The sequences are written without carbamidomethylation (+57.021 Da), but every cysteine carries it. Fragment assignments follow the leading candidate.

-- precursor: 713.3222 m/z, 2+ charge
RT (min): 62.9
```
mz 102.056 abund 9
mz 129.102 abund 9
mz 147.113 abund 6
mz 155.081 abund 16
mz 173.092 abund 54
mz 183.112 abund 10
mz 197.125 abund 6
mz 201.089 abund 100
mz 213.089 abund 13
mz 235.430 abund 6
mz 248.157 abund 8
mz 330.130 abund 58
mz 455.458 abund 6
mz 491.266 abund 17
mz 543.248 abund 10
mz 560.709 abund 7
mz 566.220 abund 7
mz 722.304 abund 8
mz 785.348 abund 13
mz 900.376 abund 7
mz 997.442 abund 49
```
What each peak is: y1 147.113, y2 248.157, y4 491.266, y7 900.376, y8 997.442, b2 201.089, b3 330.130, y1-H2O 129.102, a2 173.092, immonium E 102.056
Rank 1: AEEVPDMYGWTK
Assignment confidence: very high, 99%
PTMs: none | Elemental formula: C64H92N14O21S | Share of listed intensity explained: 76% | Bonds covered: 7 of 11 | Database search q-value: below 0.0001 | Taxon: Streptococcus pneumoniae | Neutral mass: 1424.630 Da | Order not fixed by the main ion series: A1-E2, D6-Y8, G9-W10

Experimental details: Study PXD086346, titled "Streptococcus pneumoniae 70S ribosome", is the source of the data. The sample was sourced from Streptococcus pneumoniae TIGR4. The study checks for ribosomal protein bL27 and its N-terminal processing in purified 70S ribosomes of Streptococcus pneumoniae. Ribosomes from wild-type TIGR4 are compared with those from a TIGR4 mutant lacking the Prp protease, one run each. The sample: strain: TIGR4; material: purified 70S ribosome; genotype: wild type; extract: in-gel trypsin digest, three gel slices. The protease here was trypsin. Instrument for these spectra: Q Exactive HF.